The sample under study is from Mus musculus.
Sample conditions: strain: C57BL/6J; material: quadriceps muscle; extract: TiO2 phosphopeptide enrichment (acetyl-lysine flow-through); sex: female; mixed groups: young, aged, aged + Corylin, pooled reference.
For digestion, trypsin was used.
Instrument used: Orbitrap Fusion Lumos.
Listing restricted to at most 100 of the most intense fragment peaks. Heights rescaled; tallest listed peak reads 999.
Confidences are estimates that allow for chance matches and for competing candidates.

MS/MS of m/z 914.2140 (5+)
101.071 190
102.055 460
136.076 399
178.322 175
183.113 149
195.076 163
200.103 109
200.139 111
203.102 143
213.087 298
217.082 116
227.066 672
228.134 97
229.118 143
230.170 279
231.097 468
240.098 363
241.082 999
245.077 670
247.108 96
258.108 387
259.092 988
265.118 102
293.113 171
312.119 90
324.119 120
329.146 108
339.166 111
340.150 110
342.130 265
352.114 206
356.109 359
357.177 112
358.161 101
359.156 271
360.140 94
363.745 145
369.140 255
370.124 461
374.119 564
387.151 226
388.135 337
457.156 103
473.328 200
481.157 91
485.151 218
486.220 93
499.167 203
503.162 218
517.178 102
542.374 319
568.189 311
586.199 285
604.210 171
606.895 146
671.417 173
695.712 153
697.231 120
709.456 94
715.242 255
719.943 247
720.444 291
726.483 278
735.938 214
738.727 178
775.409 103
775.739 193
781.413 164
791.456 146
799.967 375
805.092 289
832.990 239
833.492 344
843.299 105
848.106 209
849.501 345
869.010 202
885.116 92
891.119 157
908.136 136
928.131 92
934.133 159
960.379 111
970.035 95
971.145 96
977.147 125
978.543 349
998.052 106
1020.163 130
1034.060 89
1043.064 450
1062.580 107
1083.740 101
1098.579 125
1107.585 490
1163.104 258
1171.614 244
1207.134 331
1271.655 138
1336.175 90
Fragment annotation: imm. Q 101.071; a1 102.055; imm. Y 136.076; internal AQ 200.103; internal QV-CO 200.139; internal ET-CO 203.102; internal ET-H2O 213.087; a2 217.082; b2-H2O 227.066; internal QV 228.134; internal VE 229.118; tag ion 230.170; internal ET 231.097; internal EQ-H2O 240.098; internal EE-H2O 241.082; b2 245.077; internal EQ 258.108; internal EE 259.092; internal YE-CO 265.118; internal YE 293.113; internal EAQ 329.146; internal EQV-H2O 339.166; internal VEE-H2O 340.150; internal EET-H2O 342.130; b3-H2O 356.109; internal EQV 357.177; internal VEE 358.161; internal TEQ 359.156; internal EET 360.140; y4(2+) 363.745; internal EEQ-H2O 369.140; internal EEE-H2O 370.124; b3 374.119; internal EEQ 387.151; internal EEE 388.135; y2 473.328; b4-H2O 485.151; internal EQVE 486.220; b4 503.162; internal EEEE 517.178; y5(2+) 542.374; b5-H2O 586.199; b5 604.210; y6(2+) 606.895; y7(2+) 671.417; y13(3+) 695.712; y4-NH3 709.456; b6-H2O 715.242; y4 726.483; y8(2+) 735.938; y14(3+) 738.727; y15(3+) 781.413; y9-NH3(2+) 791.456; y9(2+) 799.967; y16(3+) 805.092; b7-H2O 843.299; y17(3+) 848.106; y10(2+) 849.501; y18(3+) 891.119; y19(3+) 934.133; b8 960.379; y12-NH3(2+) 970.035; y20(3+) 977.147; y12(2+) 978.543; y21(3+) 1020.163; y13-H2O(2+) 1034.060; y13(2+) 1043.064; y5 1083.740; y14-H2O(2+) 1098.579; y14(2+) 1107.585; y15-NH3(2+) 1163.104; y15(2+) 1171.614; y16(2+) 1207.134; y17(2+) 1271.655; y18(2+) 1336.175
Candidate peptides: {"[Acetyl]-SDEETEQVEEQYEEEEEAQEEEEVQEEEK[TMT6plex]PRPK[TMT6plex]": "99%"}
Formula: C184[13C]8H294N44[15N]2O82
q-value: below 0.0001
Protein: Isoform B2e17 of Troponin T, fast skeletal muscle (Tnnt3, Q9QZ47-8)
Protein positions: 2-34
Organism: Mus musculus
Observed mass: 4566.034 Da